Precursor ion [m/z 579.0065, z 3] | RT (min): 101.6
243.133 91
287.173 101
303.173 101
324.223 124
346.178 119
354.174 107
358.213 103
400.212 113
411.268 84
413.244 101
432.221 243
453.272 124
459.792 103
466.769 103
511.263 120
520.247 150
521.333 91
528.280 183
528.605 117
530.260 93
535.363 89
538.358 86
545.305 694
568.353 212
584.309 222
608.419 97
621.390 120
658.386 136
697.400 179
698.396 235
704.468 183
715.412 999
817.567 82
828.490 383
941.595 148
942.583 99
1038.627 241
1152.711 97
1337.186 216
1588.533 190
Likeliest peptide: LMEPLLPLLGLIEGAR
How sure: fairly confident
Runners-up: none in contention
Elemental formula: C80H139N19O21S | Theoretical neutral mass: 1734.0114 Da | Mass error: -7.9 ppm | Matched intensity: 59% | Cleavages seen: 9 of 15 | Residues whose order the peaks leave open: L1-L5, G14-R16
Ions assigned: IE internal = 243.13; y3 = 303.17; a3 = 346.18; y7²⁺ = 358.21; y4 = 432.22; EPLL internal = 453.27; y5-NH3 = 528.28; y5 = 545.31; b5 = 584.31; y6 = 658.39; b6 = 697.40; y7-NH3 = 698.40; y7 = 715.41; y8 = 828.49; y9 = 941.60; y10 = 1038.63

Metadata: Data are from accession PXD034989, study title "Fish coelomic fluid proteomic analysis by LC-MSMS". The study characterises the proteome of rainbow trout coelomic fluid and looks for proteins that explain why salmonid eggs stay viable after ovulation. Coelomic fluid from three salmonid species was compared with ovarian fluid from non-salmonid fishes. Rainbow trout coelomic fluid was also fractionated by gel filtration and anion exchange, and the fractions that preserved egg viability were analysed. Protease for the digest: trypsin. The measurements were made on timsTOF Pro.